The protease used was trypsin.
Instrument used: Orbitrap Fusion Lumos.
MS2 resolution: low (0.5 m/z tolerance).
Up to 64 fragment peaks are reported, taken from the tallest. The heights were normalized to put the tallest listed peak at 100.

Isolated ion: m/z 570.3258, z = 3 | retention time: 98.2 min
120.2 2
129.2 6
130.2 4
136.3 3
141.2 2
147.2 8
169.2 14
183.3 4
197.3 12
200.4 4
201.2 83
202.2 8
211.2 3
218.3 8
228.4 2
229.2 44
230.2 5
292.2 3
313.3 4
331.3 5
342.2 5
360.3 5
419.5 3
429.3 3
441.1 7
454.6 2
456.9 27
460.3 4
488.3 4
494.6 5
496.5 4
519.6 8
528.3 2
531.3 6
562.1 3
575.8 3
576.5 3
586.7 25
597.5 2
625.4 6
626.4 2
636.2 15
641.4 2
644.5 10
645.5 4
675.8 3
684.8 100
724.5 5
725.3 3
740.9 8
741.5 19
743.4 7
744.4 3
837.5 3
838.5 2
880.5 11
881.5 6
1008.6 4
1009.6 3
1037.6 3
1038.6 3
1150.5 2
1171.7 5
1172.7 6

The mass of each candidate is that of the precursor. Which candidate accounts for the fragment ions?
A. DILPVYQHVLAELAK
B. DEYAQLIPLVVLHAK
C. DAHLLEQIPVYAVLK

A fits best. Matched b and y ions by option: 18 for A, 2 for B and 5 for C.

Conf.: 99%
Assignments: 147.2 = y1 | 201.2 = a2 | 211.2 = b2-H2O | 218.3 = y2 | 229.2 = b2 | 313.3 = y3-H2O | 331.3 = y3 | 342.2 = b3 | 456.9 = y12+++ | 460.3 = y4 | 531.3 = y5 | 586.7 = y10++ | 625.4 = b11++ | 636.2 = y11++ | 644.5 = y6 | 645.5 = y6 iso1 | 684.8 = y12++ | 740.9 = y13++ | 743.4 = y7 | 744.4 = y7 iso1 | 880.5 = y8 | 881.5 = y8 iso1 | 1008.6 = y9 | 1009.6 = y9 iso1 | 1171.7 = y10